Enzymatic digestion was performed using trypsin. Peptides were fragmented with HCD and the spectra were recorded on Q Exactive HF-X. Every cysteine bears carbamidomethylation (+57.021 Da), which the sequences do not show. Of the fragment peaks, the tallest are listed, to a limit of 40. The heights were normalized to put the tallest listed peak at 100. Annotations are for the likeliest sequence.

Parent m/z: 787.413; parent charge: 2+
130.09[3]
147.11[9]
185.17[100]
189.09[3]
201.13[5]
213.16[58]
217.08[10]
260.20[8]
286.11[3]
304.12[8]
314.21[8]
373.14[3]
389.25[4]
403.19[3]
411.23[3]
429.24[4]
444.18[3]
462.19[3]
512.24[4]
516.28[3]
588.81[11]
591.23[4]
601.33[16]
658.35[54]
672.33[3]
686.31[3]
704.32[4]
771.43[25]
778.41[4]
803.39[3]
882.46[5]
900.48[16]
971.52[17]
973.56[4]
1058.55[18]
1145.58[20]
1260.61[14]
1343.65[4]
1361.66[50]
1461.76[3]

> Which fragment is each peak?
m/z 147.11: y1
m/z 260.20: y2
m/z 389.25: y3
m/z 601.33: y5
m/z 658.35: y6
m/z 771.43: y7
m/z 900.48: y8
m/z 971.52: y9
m/z 1058.55: y10
m/z 1145.58: y11
m/z 1260.61: y12
m/z 1361.66: y13
m/z 213.16: b2
m/z 314.21: b3
m/z 429.24: b4
m/z 516.28: b5
m/z 803.39: b8
m/z 130.09: y1-NH3
m/z 882.46: y8-H2O
m/z 1343.65: y13-H2O
m/z 672.33: y13-H2O++
m/z 411.23: b4-H2O
m/z 185.17: a2
m/z 778.41: parent-H2O++
m/z 189.09: int. TD-CO
m/z 201.13: int. VT
m/z 217.08: int. TD
m/z 286.11: int. TDS-H2O
m/z 304.12: int. TDS
m/z 403.19: int. VTDS

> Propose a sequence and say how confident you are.
IVTDSSAELGPDEIK
Certainty: 0.99
Other candidates: none in contention

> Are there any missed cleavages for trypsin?
No missed cleavages.

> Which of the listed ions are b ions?
b2, b3, b4, b5 and b8.

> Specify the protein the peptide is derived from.
DegV family protein (CKN69_10285, A0A5F0MLK1, Carnobacterium divergens), residues 6 to 20.

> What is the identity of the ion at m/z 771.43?
m/z: 771.43 | Ion: y7 | Description: the last 7 residues (LGPDEIK), charge 1+